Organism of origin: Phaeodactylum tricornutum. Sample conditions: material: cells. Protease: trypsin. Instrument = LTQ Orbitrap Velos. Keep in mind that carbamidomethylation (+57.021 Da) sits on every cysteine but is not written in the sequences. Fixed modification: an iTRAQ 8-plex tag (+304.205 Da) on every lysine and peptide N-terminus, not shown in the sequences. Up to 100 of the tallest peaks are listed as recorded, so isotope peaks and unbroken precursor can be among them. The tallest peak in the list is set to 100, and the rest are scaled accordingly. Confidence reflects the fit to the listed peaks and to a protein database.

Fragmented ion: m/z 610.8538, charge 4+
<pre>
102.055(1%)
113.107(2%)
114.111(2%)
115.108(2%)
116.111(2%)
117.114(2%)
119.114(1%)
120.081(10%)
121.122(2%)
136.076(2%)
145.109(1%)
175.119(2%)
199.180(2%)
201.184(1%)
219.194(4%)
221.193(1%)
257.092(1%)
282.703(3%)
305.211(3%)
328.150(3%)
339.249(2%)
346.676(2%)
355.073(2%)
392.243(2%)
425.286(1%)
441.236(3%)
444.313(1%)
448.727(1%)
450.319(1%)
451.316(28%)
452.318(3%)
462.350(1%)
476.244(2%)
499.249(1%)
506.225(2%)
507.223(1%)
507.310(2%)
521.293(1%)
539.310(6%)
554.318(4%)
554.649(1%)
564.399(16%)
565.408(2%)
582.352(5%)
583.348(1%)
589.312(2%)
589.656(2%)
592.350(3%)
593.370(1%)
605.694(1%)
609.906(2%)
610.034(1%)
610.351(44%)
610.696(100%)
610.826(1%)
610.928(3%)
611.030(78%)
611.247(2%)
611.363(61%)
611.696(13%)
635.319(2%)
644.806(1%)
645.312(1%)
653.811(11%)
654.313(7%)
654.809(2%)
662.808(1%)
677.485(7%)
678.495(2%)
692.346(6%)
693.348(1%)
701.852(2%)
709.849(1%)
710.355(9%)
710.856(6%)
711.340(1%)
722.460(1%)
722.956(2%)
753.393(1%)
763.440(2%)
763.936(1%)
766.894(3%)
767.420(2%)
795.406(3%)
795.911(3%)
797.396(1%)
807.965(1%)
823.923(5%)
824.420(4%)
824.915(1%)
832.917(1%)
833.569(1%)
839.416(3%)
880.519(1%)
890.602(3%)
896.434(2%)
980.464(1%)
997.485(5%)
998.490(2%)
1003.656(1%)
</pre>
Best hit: SQDGFGTPTEILGGVLLK 99%
Calculated mass: 2439.3834 Da
Mass error: +1.1 ppm
Intensity explained: 20%
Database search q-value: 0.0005
Source protein: Saccharopine dehydrogenase NADP binding domain-containing protein (PHATRDRAFT_41409, B7GE54)
Residues: 1452-1469
Species: Phaeodactylum tricornutum
Precursor neutral mass: 2439.386 Da
Stretches of unproven order: Q2-D3, P8-L12, G14-V15
Assignments:
102.055: E immonium
113.107: reporter ion
114.111: reporter ion
115.108: reporter ion
116.111: reporter ion
117.114: reporter ion
119.114: reporter ion
121.122: reporter ion
282.703: y2++
305.211: whole tag
328.150: PTE internal
339.249: y3++
392.243: b1+
451.316: y1+
452.318: y1+ isotope
554.318: PTEIL internal
564.399: y2+
635.319: b3+
677.485: y3+
692.346: b4+
693.348: b4+ isotope
722.460: y11++
722.956: y11++ isotope
833.569: y5+
839.416: b5+
890.602: y6+
896.434: b6+
980.464: b7-NH3+
997.485: b7+
998.490: b7+ isotope